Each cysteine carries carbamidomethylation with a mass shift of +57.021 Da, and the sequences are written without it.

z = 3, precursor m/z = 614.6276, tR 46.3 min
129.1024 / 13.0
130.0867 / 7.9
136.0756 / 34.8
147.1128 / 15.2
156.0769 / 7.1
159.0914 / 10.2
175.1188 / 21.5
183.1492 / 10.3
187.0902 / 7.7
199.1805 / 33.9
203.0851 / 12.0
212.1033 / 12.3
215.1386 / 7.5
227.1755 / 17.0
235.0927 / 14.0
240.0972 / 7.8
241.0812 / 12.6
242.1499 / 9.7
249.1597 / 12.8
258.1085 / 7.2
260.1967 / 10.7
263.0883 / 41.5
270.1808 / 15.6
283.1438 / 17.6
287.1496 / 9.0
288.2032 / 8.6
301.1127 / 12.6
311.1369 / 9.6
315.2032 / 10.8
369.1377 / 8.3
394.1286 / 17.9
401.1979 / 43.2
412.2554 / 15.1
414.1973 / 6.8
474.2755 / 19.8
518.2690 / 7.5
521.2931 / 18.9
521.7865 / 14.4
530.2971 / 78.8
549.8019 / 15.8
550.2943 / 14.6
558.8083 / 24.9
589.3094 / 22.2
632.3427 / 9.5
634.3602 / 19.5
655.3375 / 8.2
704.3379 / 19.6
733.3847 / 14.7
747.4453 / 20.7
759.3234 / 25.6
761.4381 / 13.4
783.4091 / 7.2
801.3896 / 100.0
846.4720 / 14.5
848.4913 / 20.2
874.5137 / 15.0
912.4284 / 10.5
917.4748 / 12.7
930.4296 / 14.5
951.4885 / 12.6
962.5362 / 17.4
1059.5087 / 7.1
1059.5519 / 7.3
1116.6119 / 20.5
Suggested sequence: IINGEQQEEPDDWLR, very high
Modified residues: none | Formula: C79H120N22O29 | Theoretical neutral mass: 1840.8592 Da | Bonds covered: 8 of 14 | Protein: Alpha-1,4 glucan phosphorylase (PSYICH_LOCUS817, A0A9P0CIF6) | Protein positions: 171-185 | Observed mass: 1840.861 Da
What each peak is: 175.1188 [y1] | 288.2032 [y2] | 589.3094 [y4] | 704.3379 [y5] | 801.3896 [y6] | 401.1979 [y6 2+] | 930.4296 [y7] | 227.1755 [b2] | 655.3375 [b6] | 199.1805 [a2] | 301.1127 [internal NGE] | 414.1973 [internal INGE] | 159.0914 [Imm-W]
Apparently also in the isolation window: IGPNTICTILK, charge 2, m/z 615.35; its peaks: 147.1128 [y1] | 260.1967 [y2] | 634.3602 [y5] | 747.4453 [y6] | 848.4913 [y7] | 962.5362 [y8] | 1116.6119 [y10]

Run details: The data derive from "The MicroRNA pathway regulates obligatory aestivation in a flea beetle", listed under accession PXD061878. The sample was taken from Psylliodes chrysocephalus. Recorded for this sample: material: whole body, adult females (pool of 4). For digestion, trypsin was used. Tandem mass spectra were obtained on Q Exactive by means of HCD fragmentation.